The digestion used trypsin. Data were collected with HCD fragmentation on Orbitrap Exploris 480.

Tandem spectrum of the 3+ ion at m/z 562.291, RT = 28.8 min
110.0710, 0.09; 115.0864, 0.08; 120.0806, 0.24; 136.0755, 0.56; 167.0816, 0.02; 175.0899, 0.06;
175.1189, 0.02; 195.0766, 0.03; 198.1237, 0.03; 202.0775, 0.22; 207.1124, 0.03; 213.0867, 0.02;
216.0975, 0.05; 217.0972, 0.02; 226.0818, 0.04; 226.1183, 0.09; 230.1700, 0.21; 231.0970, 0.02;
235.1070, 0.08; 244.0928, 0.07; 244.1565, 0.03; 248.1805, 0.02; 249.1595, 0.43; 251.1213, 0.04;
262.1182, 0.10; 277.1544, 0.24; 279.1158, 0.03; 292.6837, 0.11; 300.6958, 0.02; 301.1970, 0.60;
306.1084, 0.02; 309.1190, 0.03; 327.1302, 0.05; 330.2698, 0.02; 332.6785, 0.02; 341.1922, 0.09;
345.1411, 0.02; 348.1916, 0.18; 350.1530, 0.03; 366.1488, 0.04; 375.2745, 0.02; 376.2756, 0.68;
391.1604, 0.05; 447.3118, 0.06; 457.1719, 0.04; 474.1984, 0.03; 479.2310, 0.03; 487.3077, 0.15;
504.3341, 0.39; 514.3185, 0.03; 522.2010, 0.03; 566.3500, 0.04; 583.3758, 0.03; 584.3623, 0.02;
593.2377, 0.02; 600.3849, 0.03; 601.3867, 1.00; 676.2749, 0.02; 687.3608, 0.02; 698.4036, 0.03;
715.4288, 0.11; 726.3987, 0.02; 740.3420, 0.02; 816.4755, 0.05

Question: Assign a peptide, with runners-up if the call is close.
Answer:
- IYAMFNETNPQK(tmt): 99%

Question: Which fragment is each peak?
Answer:
ion	m/z
y(1)	376.28
y(2)	504.33
y(3)	601.39
y(3) 2+	301.20
y(4)	715.43
y(5)	816.48
b(2)	277.15
b(3)	348.19
b(4)	479.23
b(6)	740.34
y(2)-NH3	487.31
y(2)-NH3 2+	244.16
y(3)-H2O	583.38
y(3)-NH3	584.36
y(3)-NH3 2+	292.68
y(4)-NH3	698.40
a(2)	249.16
int PQ-CO	198.12
int YA-CO	207.11
int ET-H2O	213.09
int TN	216.10
int NE-H2O	226.08
int PQ	226.12
int ET	231.10
int YA	235.11
int NE	244.09
int MF-CO	251.12
int FN	262.12
int MF	279.12
int NET-H2O	327.13
int NET	345.14
int AMF	350.15
int YAM	366.15
int FNE	391.16
int MFNE	522.20
immonium F	120.08
immonium Y	136.08
intact tag	230.17

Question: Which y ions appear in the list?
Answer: y1, y2, y3, y4 and y5.

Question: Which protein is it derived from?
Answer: Transketolase (EU348_10100, A0A411DMD5, Chryseobacterium indologenes), residues 794 to 805; number of other genes with the same peptide: 1.